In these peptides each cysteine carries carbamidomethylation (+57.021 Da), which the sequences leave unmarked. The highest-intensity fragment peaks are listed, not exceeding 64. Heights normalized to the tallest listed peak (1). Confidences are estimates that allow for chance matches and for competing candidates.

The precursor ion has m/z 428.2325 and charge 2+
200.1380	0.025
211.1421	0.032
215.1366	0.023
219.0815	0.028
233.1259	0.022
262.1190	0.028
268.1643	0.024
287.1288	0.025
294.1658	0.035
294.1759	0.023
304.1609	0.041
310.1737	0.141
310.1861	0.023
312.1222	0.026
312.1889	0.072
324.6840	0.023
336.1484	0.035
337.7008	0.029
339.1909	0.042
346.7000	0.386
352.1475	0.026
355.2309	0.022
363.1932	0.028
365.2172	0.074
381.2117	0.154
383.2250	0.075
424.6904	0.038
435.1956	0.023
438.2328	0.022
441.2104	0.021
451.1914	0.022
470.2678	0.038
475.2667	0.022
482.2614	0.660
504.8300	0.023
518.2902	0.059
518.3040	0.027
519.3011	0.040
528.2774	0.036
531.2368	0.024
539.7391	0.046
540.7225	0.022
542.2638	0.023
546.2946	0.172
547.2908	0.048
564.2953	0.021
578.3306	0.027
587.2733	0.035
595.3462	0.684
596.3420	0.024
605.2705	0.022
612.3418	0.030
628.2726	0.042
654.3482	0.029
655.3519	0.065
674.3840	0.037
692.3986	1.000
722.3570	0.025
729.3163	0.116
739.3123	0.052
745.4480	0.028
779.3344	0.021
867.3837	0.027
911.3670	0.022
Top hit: YPITAYK, 0.99
Modifications: none
Monoisotopic mass: 854.4538 Da
Error: -3.9 ppm
Explained intensity: 65%
Backbone bonds with an ion: 5 of 6
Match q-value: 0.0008
Protein's organism: Candidatus Lokiarchaeum
Order not shown by the fragments: Y6-K7
Explained peaks:
200.1380	0.025 = none
211.1421	0.032 = int(PI)
215.1366	0.023 = none
219.0815	0.028 = none
233.1259	0.022 = a(2)
262.1190	0.028 = none
268.1643	0.024 = none
287.1288	0.025 = none
294.1658	0.035 = none
294.1759	0.023 = none
304.1609	0.041 = none
310.1737	0.141 = y(2)
310.1861	0.023 = none
312.1222	0.026 = none
312.1889	0.072 = none
324.6840	0.023 = none
336.1484	0.035 = none
337.7008	0.029 = y(6)-H2O^2
339.1909	0.042 = none
346.7000	0.386 = y(6)^2
352.1475	0.026 = none
355.2309	0.022 = none
363.1932	0.028 = none
365.2172	0.074 = none
381.2117	0.154 = y(3)
383.2250	0.075 = none
424.6904	0.038 = none
435.1956	0.023 = none
438.2328	0.022 = none
441.2104	0.021 = none
451.1914	0.022 = none
470.2678	0.038 = none
475.2667	0.022 = none
482.2614	0.660 = y(4)
504.8300	0.023 = none
518.2902	0.059 = none
518.3040	0.027 = none
519.3011	0.040 = none
528.2774	0.036 = b(5)-H2O
531.2368	0.024 = none
539.7391	0.046 = none
540.7225	0.022 = none
542.2638	0.023 = none
546.2946	0.172 = b(5)
547.2908	0.048 = none
564.2953	0.021 = none
578.3306	0.027 = none
587.2733	0.035 = none
595.3462	0.684 = y(5)
596.3420	0.024 = none
605.2705	0.022 = none
612.3418	0.030 = none
628.2726	0.042 = none
654.3482	0.029 = none
655.3519	0.065 = none
674.3840	0.037 = y(6)-H2O
692.3986	1.000 = y(6)
722.3570	0.025 = none
729.3163	0.116 = none
739.3123	0.052 = none
745.4480	0.028 = none
779.3344	0.021 = none
867.3837	0.027 = none
911.3670	0.022 = none

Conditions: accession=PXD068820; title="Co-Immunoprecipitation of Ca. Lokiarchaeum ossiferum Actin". The sample comes from Candidatus Lokiarchaeum ossiferum. Experimental condition: material: formaldehyde-crosslinked cell lysate; treatment: IgG beads (control); extract: immunoprecipitation, on-bead digest. Digested with trypsin. Data acquired on timsTOF HT.